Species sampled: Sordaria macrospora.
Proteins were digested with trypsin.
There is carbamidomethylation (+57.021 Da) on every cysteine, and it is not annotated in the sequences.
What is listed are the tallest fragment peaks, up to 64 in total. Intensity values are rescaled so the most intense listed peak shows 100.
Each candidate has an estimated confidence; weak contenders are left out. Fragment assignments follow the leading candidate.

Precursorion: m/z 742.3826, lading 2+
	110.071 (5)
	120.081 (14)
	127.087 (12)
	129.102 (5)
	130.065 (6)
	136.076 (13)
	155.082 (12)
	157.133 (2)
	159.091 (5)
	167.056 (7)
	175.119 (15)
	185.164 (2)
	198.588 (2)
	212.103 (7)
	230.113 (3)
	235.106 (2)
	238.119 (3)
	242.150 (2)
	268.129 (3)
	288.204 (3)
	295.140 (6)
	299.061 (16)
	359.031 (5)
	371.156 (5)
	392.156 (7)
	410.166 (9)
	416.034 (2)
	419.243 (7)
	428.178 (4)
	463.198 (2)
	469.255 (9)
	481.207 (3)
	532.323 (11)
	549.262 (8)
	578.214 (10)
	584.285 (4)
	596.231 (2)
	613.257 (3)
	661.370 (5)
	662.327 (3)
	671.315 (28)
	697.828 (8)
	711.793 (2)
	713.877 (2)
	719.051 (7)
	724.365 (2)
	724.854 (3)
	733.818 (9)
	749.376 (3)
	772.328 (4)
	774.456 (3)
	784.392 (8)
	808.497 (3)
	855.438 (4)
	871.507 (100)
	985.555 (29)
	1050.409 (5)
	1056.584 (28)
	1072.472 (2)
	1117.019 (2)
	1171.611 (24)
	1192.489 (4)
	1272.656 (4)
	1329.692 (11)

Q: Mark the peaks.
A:
175.119	y1 +R
288.204	y2 +I
419.243	y3 +M
532.323	y4 +I
661.370	y5 +E
774.456	y6 +L
871.507	y7 +P
985.555	y8 +N
1056.584	y9 +A
1171.611	y10 +D
1272.656	y11 +T
1329.692	y12 +G
713.877	y13(2+) +P
155.082	b2 +GP
212.103	b3 +G
428.178	b5 +TD
613.257	b7 +AN
295.140	b4-H2O
410.166	b5-H2O
481.207	b6-H2O
596.231	b7-NH3
127.087	a2
371.156	int. PGTD

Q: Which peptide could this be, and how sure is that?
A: GPGTDANPLEIMIR (firm)

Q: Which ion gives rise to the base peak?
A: m/z: 871.507 | Ion: y7 | Description: the last 7 residues (PLEIMIR), charge 1+

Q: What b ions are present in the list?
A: b2, b3, b5 and b7.